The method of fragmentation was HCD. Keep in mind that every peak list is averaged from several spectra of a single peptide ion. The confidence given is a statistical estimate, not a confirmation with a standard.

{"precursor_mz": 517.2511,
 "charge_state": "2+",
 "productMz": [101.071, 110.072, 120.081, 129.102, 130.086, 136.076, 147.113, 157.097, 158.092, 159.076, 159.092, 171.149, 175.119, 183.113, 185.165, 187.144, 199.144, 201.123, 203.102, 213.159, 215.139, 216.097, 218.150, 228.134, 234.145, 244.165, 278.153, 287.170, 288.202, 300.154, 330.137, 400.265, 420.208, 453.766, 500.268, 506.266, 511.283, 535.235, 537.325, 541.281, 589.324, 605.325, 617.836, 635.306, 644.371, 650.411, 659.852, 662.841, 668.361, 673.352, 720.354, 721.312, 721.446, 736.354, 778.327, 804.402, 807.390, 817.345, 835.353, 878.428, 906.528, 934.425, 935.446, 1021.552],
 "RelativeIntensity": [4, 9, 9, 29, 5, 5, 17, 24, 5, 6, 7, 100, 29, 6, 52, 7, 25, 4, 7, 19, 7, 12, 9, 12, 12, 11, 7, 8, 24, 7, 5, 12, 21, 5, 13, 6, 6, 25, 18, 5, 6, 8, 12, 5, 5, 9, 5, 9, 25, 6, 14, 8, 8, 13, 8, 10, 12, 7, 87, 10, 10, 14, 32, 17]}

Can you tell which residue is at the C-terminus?
Lysine, K.

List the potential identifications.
{"VVGGWN[Deamidated]GESK": "99%"}

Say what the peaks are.
a(2) (171.15), y(8) (835.35), y(1)-H2O (129.10), y(5) (535.24), b(2) (199.14), y(4) (420.21), y(1) (147.11), y(9) (934.43), y(2) (234.15), y(6) (721.31), immonium W (159.09), y(8)-H2O (817.35), y(1)-NH3 (130.09)

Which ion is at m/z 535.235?
The signal at m/z 535.235 is annotated y(5): the last 5 residues (NGESK), charge 1+.